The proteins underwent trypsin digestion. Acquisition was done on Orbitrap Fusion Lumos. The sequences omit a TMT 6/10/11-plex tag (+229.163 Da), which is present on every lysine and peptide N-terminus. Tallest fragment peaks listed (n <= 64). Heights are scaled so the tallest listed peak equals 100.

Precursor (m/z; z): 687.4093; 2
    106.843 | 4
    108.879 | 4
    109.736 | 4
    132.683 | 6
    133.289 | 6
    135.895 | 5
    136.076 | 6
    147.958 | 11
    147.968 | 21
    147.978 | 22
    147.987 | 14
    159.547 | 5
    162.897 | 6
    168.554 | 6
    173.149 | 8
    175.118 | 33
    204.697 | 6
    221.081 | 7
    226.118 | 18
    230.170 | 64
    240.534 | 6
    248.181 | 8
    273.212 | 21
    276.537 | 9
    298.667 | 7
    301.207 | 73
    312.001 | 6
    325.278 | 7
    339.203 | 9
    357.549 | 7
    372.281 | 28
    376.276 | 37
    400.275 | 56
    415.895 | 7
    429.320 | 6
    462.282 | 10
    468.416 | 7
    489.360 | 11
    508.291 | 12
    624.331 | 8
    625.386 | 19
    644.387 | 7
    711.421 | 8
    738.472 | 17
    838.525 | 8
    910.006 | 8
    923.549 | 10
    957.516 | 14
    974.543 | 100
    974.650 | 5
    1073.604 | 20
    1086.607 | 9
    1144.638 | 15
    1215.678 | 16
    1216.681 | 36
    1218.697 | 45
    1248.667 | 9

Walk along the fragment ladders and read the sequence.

Taking the precursor at m/z 687.4093 with its charge of 2+, we get a neutral mass of 1372.804 Da.

The y series is read from the C-terminus and starts from water plus a proton (19.018):
y1 175.118: +156.100 = R
y(n) 508.291: +333.173 = a gap, not read here
y(n) 974.543: +466.252 = a gap, not read here
y(n) 1073.604: +99.061 = V
From the final y ion to the full peptide (MH+): 300.21 = A with the terminal +229.16

b ladder as read from the N-terminus, with a proton (1.007) as the base:
b1 301.207: +300.200 = A with the terminal +229.16
b2 400.275: +99.068 = V
b4 625.386: +225.111 = maybe P + Q; order not shown
b5 738.472: +113.086 = L/I
b7 923.549: +185.077 = maybe A + N, or G + Q; order not shown
b8 1086.607: +163.058 = Y
From the last b ion to the whole peptide (MH+, less water): 269.19 = maybe L/I + R; order not shown

Joining the ladders at b 738.472 and y 508.291: 128.06 = Q
Joining the ladders at b 923.549 and y 508.291: 57.02 = G
Joining the ladders at b 1086.607 and y 175.118: 113.09 = L/I

Result: AV{225.111}LQGYLR, incomplete where a mass is shown. Each L may be isoleucine.

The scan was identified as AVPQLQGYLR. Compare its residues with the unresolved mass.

PQ accounts for the 225.111 gap (calc. 225.111).
Calculated mass 1372.803 Da; observed 1372.804 Da.

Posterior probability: 99%
Ion assignments:
mz,ion
136.076,Imm-Y
175.118,y(1)
226.118,PQ internal
230.170,tag ion
273.212,a(1)
301.207,b(1)
339.203,PQL internal
372.281,a(2)
400.275,b(2)
508.291,y(4)
625.386,b(4)
738.472,b(5)
923.549,b(7)
957.516,y(8)-NH3
974.543,y(8)
1073.604,y(9)
1086.607,b(8)